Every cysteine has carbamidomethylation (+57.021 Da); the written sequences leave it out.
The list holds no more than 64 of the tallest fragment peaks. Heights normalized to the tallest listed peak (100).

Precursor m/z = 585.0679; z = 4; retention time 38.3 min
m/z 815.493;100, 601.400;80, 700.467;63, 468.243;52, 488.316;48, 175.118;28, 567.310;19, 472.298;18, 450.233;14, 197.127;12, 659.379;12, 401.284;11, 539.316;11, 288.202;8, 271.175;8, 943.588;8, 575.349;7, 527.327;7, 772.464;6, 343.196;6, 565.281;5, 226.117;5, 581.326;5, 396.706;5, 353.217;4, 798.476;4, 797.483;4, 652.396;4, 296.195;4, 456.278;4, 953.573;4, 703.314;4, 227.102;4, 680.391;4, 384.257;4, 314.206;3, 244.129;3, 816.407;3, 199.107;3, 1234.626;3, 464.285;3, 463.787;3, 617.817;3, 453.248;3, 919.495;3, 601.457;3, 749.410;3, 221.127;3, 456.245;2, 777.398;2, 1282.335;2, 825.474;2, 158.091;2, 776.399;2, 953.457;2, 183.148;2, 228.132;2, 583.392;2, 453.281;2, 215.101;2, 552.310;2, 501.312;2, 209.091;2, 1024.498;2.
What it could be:
- DRVGHINLVVPIAHIW(+31.99)YFR: 0.40
Measured neutral mass: 2336.242 Da
Peak assignments: 175.118 (y1), 565.281 (b5), 396.706 (b7 2+), 703.314 (y4), 816.407 (y5), 1234.626 (y9), 617.817 (y9 2+), 453.248 (b8 2+), 158.091 (y1-NH3), 953.457 (y6), 552.310 (b10 2+), 1024.498 (y7)

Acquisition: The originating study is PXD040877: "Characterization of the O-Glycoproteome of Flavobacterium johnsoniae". The specimen is from Flavobacterium johnsoniae UW101. Sample conditions: strain: UW101; material: soluble fraction; extract: SDS-PAGE gel bands, trypsin digest. Protease used: trypsin. Instrument of acquisition: Orbitrap Fusion Lumos.